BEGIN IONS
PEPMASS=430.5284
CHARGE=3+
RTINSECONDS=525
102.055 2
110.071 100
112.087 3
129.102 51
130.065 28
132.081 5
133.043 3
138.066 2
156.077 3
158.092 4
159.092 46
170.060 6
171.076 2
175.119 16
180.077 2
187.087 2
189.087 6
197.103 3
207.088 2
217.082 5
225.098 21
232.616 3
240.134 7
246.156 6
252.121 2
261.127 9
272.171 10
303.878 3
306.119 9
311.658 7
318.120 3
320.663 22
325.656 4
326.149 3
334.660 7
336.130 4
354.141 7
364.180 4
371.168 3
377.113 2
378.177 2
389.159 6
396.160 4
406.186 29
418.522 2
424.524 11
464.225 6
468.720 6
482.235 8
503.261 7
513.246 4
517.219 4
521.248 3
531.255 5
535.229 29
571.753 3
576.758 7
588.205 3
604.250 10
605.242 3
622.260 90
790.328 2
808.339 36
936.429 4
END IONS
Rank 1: HSEKWSEC[Carbamidomethyl]AR
Chance of being right: 0.99
Other possibilities: none
Modified residues: carbamidomethylation on C8
Elemental formula: C53H80N18O18S
Calculated mass: 1288.5619 Da
Error: +1.2 ppm
Share of listed intensity explained: 72%
Cleavages seen: 9 of 9
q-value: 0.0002
Taxon: Homo sapiens
Residues the ladder does not order: none
Marked peaks: y1 (175.119), y2 (246.156), y3 (406.186), y4 (535.229), y5 (622.260), y6 (808.339), y7 (936.429), y7(2+) (468.720), y9(2+) (576.758), b2 (225.098), b3 (354.141), b4 (482.235), b5(2+) (334.660), b6(2+) (378.177), y1-NH3 (158.092), y3-NH3 (389.159), y4-H2O (517.219), y5-H2O (604.250), y6-H2O (790.328), y6-NH3(2+) (396.160), b2-H2O (207.088), b3-H2O (336.130), b4-H2O (464.225), b4-H2O(2+) (232.616), b5-H2O(2+) (325.656), a2 (197.103), a3 (326.149), precursor-H2O(3+) (424.524), SE-CO internal (189.087), SE internal (217.082), SEC[Carbamidomethyl] internal (377.113), SEKW internal (531.255), Imm-E (102.055), Imm-H (110.071), Imm-R-NH3 (112.087), Imm-C(cam) (133.043), Imm-W (159.092)

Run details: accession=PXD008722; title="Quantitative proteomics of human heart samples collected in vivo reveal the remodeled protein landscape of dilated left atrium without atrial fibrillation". Organism: Homo sapiens. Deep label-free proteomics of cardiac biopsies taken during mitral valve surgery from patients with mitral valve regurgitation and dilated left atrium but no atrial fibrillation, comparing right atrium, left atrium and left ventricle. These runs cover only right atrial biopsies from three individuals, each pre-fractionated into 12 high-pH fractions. Conditions of this sample: material: right atrium biopsy; clinical group: mitral valve regurgitation; fraction: 1. The digesting enzyme was trypsin. Note that the data were acquired on Q Exactive with HCD fragmentation.